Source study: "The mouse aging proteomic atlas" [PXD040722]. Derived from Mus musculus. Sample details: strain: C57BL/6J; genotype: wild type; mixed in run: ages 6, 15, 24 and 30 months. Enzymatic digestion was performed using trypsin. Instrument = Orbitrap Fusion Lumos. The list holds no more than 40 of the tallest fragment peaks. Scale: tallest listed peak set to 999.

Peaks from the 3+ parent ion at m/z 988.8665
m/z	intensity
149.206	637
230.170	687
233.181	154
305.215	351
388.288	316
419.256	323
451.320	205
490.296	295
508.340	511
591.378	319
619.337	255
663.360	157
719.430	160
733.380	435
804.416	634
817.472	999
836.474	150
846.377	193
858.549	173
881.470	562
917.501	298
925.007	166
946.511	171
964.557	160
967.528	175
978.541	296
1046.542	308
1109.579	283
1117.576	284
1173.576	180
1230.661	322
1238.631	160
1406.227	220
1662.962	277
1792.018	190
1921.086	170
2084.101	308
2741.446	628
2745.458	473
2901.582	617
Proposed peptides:
- [TMTpro]-NAENAIEALK[TMTpro]EYEPEM[Oxidation]GK[TMTpro] (0.99)
Mods: a TMTpro tag on the N-terminus, a TMTpro tag on K10, oxidation on M16 and a TMTpro tag on K18
Bond coverage: 14 of 17
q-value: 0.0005
Measured neutral mass: 2963.578 Da
What each peak is: 451.320 -> y1; 508.340 -> y2; 881.470 -> y5; 1173.576 -> y7; 419.256 -> b1; 490.296 -> b2; 619.337 -> b3; 733.380 -> b4; 804.416 -> b5; 917.501 -> b6; 1046.542 -> b7; 1117.576 -> b8; 1230.661 -> b9; 1662.962 -> b10; 1792.018 -> b11; 2084.101 -> b13; 591.378 -> y3-CH4SO; 817.472 -> y5-CH4SO; 946.511 -> y6-CH4SO; 1109.579 -> y7-CH4SO; 967.528 -> precursor-CH4SO+++; 305.215 -> whole tag